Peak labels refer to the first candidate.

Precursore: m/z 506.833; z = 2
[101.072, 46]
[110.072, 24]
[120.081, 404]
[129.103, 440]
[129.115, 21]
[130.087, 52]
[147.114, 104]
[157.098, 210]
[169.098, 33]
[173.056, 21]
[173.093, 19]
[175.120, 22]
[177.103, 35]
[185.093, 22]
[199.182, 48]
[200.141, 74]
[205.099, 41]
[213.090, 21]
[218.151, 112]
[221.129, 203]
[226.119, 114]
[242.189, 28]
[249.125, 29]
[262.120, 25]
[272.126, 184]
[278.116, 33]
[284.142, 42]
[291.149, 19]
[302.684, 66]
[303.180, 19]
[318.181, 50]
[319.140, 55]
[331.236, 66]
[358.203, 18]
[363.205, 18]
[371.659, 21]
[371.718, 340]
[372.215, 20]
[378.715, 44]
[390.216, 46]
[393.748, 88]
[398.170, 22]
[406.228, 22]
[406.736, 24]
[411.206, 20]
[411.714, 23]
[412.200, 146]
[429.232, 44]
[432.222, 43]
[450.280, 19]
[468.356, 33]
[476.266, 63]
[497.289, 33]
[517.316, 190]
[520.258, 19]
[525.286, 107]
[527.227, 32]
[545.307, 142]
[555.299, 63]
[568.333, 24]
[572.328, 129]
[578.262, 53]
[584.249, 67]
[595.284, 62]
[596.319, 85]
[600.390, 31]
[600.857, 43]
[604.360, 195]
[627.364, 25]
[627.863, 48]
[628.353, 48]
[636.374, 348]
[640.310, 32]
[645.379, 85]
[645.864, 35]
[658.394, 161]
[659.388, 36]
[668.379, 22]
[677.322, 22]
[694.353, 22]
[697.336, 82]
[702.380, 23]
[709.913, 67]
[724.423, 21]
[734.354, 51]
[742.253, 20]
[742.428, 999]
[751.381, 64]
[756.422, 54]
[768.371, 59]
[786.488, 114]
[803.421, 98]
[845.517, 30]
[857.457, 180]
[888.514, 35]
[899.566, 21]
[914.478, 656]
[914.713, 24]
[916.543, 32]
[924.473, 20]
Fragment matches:
175.12: y1 +R
303.18: y3 +AG
432.22: y4 +E
545.31: y5 +L
658.39: y6 +I
786.49: y7 +K
393.75: y7++
899.57: y8 +L
468.36: b4
199.18: a2
129.12: Imm-R
Potential peptides:
1. LLKILEAGR - 90%
Modified residues: none | Chemical formula: C46H85N13O12 | Calculated monoisotopic mass: 1011.6441 Da | Protein's organism: Acididesulfobacillus acetoxydans | Precursor neutral mass: 1011.651 Da | Residues the ladder does not order: A7-G8

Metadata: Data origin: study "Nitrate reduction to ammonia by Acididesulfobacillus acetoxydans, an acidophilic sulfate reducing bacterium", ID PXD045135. The sample material stems from Acididesulfobacillus acetoxydans. Recorded for this sample: strain: DSM 29876; material: cells; medium: anoxic basal medium with glycerol and yeast extract; time: mid-exponential phase; treatment: sulfate as electron acceptor (20 mM sulfate). Protein digestion was performed with trypsin. Run on Orbitrap Exploris 480, fragmented with HCD.